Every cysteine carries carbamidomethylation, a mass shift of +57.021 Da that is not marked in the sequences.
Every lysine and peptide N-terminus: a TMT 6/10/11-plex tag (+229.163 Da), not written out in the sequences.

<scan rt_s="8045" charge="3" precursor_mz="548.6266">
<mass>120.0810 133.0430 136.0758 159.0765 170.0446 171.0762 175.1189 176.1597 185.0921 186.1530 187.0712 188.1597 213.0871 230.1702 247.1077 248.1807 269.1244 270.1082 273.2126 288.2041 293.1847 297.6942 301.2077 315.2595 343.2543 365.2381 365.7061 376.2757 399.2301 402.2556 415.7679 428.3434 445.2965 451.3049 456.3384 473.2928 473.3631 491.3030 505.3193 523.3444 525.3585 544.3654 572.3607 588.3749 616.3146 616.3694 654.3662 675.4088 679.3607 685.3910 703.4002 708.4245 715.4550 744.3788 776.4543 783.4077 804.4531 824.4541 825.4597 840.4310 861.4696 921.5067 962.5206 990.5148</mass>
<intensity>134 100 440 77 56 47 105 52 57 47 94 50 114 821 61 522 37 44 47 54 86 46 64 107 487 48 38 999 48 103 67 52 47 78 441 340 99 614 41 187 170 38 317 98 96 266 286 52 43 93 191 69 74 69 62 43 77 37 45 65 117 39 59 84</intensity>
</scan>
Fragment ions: imm. C(cam) = 133.04, imm. Y = 136.08, int. TG = 159.08, int. GE = 187.07, intact tag = 230.17, a1 = 315.26, b1 = 343.25, y1 = 376.28, a2 = 428.34, b2 = 456.34, y2-H2O = 473.29, y2 = 491.30, a3 = 588.37, b3 = 616.37, y3 = 654.37, a4 = 675.41, b4-H2O = 685.39, b4 = 703.40, a5 = 776.45, y4 = 783.41, b5 = 804.45, y5 = 840.43, b6 = 861.47, a7 = 962.52, b7 = 990.51
Match: LLCSTGEYDK
Confidence in the match: 99%
Mods: only the fixed ones
Monoisotopic mass: 1642.8642 Da
Mass error: -3.8 ppm
Share of listed intensity explained: 64%
Bond coverage: 9 of 9
Source protein: Superkiller complex protein 3 (SKIC3, Q6PGP7)
Observed mass: 1642.858 Da
Residues the ladder does not order: none

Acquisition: This sample is of Homo sapiens origin. Enzyme used for proteolysis: trypsin. MS instrument: Q Exactive | fragmentation: HCD.